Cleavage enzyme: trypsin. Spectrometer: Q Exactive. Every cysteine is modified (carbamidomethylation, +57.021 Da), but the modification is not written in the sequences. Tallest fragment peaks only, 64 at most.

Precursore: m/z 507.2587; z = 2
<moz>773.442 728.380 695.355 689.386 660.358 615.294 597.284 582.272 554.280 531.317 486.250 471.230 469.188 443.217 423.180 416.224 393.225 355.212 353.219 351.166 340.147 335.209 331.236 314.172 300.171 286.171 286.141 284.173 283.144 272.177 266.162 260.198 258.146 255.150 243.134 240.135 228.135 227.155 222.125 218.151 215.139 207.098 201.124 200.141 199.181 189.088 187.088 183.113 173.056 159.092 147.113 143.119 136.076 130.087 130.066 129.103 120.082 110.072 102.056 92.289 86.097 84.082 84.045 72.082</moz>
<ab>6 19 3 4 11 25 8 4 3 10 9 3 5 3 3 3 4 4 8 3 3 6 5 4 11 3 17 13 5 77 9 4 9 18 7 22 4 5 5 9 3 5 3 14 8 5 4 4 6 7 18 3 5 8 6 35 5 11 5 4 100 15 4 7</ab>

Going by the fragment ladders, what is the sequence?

The precursor m/z of 507.2587 at charge 2+ translates to a neutral mass of 1012.503 Da.

y series, read from the C-terminus, beginning at water plus a proton (19.018):
y1 147.113: +128.095 = K
y2 284.173: +137.060 = H
y3 355.212: +71.039 = A
y4 486.250: +131.038 = M
y5 615.294: +129.044 = E
y6 728.380: +113.086 = L/I
From the end of the y ladder to the whole peptide (MH+): 285.13 = a mass that would fit E + R, or V + W

The b series goes from the N-terminus, and its starting value is a proton (1.007):
b2 173.056: +172.049 = a mass that would fit D + G
b3 286.141: +113.085 = L/I

The steps fix [172.049]LLEMAHK, where a mass stands for residues that they leave open. Any L could be I.

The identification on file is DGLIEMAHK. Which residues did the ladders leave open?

The gap of 172.049 is DG, calculated 172.048.
Peptide mass: 1012.501 Da (calculated).

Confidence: near certain, 99%
Peak identities:
147.11  y1+
284.17  y2+
355.21  y3+
486.25  y4+
615.29  y5+
728.38  y6+
173.06  b2+
286.14  b3+
129.10  y1-H2O+
130.09  y1-NH3+
266.16  y2-H2O+
597.28  y5-H2O+
258.15  a3+
340.15  int MAH
469.19  int EMAH
84.05  imm. E-H2O
84.08  imm. K-NH3
86.10  imm. L/I
102.06  imm. E
110.07  imm. H